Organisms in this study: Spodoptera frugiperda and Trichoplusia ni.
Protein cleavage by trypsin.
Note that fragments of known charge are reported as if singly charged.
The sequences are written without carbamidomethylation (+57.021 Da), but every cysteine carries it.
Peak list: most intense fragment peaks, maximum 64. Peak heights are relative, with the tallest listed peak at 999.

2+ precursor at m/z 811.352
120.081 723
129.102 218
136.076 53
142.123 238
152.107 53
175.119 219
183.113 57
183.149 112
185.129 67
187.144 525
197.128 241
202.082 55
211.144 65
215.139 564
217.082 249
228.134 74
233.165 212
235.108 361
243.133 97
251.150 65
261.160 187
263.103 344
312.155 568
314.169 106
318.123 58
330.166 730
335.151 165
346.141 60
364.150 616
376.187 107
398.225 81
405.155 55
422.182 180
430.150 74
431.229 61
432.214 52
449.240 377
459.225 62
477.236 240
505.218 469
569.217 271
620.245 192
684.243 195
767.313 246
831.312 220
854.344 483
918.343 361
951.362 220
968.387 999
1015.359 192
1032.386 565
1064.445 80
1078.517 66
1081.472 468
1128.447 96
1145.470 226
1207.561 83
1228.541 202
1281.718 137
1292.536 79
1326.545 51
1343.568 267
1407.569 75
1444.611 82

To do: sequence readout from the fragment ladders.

The precursor m/z of 811.352 at charge 2+ translates to a neutral mass of 1620.689 Da.

From a start of water plus a proton (19.018), the y ions read from the C-terminal end:
y1 175.119: +156.101 = R
y2 335.151: +160.032 = C(+57.02)
y3 422.182: +87.031 = S
y4 569.217: +147.035 = M(+15.99)
y5 684.243: +115.026 = D
y6 831.312: +147.069 = F
y7 918.343: +87.031 = S
y8 1032.386: +114.043 = N
y9 1145.470: +113.084 = L/I
y10 1292.536: +147.066 = F
y11 1407.569: +115.033 = D
What is left from the last y ion to MH+: 214.13 = a gap that may be L/I + T (this step gives no order)

In the b series, reading runs from the N-terminus and begins at a proton (1.007):
b2 215.139: +214.132 = a gap that may be L/I + T (this step gives no order)
b3 330.166: +115.027 = D
b4 477.236: +147.070 = F

The steps fix {214.132}DFLNSFDM(ox)SCR, where a mass stands for residues that they leave open. Each L may be isoleucine.

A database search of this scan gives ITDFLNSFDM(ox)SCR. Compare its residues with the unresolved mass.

214.132 Da is IT, whose residues add up to 214.132.
The peptide's calculated mass is 1620.691 Da.

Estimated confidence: 99%
Fragment matches:
m/z 120.081: F immonium
m/z 175.119: y1
m/z 187.144: a2
m/z 197.128: b2-H2O
m/z 202.082: NS internal
m/z 215.139: b2
m/z 217.082: TD internal
m/z 228.134: LN internal
m/z 233.165: FL-CO internal
m/z 235.108: SF internal
m/z 261.160: FL internal
m/z 263.103: DF internal
m/z 312.155: b3-H2O
m/z 318.123: y2-NH3
m/z 330.166: b3
m/z 335.151: y2
m/z 346.141: TDF-H2O internal
m/z 364.150: TDF internal
m/z 376.187: DFL internal
m/z 405.155: y3-NH3
m/z 422.182: y3
m/z 449.240: a4
m/z 459.225: b4-H2O
m/z 477.236: b4
m/z 505.218: y4-CH4SO
m/z 569.217: y4
m/z 620.245: y5-CH4SO
m/z 684.243: y5
m/z 767.313: y6-CH4SO
m/z 831.312: y6
m/z 854.344: y7-CH4SO
m/z 918.343: y7
m/z 968.387: y8-CH4SO
m/z 1015.359: y8-NH3
m/z 1032.386: y8
m/z 1081.472: y9-CH4SO
m/z 1128.447: y9-NH3
m/z 1145.470: y9
m/z 1228.541: y10-CH4SO
m/z 1292.536: y10
m/z 1343.568: y11-CH4SO
m/z 1407.569: y11
m/z 1444.611: y12-CH4SO